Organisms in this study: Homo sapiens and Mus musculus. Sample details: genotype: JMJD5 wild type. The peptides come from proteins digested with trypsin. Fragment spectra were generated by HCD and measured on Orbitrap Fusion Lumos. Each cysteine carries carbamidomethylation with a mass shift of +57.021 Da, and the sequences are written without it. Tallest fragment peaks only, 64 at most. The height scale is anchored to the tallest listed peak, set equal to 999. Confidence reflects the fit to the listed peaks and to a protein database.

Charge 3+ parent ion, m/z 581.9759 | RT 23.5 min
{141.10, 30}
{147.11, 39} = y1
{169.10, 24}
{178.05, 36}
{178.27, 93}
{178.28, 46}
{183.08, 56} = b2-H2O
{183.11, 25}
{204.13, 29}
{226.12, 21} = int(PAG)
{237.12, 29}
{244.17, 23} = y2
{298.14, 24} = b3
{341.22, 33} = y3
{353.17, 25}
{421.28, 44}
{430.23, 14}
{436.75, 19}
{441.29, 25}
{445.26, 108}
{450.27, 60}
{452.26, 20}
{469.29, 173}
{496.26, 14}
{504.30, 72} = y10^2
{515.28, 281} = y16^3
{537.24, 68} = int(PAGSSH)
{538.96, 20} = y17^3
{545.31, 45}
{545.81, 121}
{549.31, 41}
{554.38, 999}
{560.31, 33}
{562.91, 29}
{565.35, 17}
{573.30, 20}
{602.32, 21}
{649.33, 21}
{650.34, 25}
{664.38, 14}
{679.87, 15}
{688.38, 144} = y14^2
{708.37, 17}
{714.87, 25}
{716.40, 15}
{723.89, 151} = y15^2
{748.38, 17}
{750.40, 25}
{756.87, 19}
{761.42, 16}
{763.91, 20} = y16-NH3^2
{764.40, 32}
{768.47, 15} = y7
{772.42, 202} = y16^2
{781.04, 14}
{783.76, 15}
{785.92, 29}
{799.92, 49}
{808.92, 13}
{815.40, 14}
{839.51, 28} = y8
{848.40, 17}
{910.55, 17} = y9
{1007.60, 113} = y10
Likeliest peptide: [Acetyl]-SAPAGSSHPAASARIPPK (99%)
PTMs: acetylation on the N-terminus; Cleavages seen: 11 of 17; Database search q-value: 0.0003; Protein match: Protein transport protein Sec24B (SEC24B, O95487); Taxon: Homo sapiens; Order taken from the database: G5-H8, S12-I15